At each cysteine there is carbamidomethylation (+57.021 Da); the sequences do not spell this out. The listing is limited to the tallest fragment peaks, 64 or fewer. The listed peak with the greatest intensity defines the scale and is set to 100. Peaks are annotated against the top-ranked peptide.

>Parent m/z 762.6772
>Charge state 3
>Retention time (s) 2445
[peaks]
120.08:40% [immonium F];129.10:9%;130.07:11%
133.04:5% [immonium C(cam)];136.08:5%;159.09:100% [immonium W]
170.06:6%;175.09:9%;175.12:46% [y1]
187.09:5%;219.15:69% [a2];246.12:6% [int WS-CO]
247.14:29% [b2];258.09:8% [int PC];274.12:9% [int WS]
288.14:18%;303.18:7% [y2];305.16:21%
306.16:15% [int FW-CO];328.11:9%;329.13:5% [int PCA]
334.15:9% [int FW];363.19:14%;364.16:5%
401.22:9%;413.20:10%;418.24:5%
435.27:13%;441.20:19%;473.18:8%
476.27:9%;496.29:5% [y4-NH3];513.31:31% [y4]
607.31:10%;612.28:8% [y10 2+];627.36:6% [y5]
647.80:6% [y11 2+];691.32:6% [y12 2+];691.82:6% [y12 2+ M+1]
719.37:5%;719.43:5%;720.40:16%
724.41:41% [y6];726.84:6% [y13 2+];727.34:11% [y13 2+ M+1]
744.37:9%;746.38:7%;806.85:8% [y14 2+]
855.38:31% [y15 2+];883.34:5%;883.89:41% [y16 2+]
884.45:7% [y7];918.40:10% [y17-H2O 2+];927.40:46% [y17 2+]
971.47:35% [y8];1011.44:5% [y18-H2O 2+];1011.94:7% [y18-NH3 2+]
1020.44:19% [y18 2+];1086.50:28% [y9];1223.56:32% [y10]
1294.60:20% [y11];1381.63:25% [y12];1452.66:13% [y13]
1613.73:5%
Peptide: VFWSGPCASAHDSCPNPIQR, 99%
Precursor mass error: -0.4 ppm | Backbone bonds with an ion: 17 of 19 | Taxon: Homo sapiens | Measured neutral mass: 2285.010 Da

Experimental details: The biological source of the sample is Homo sapiens. Peptides were produced with trypsin as the protease. For these spectra the fragmentation method was HCD.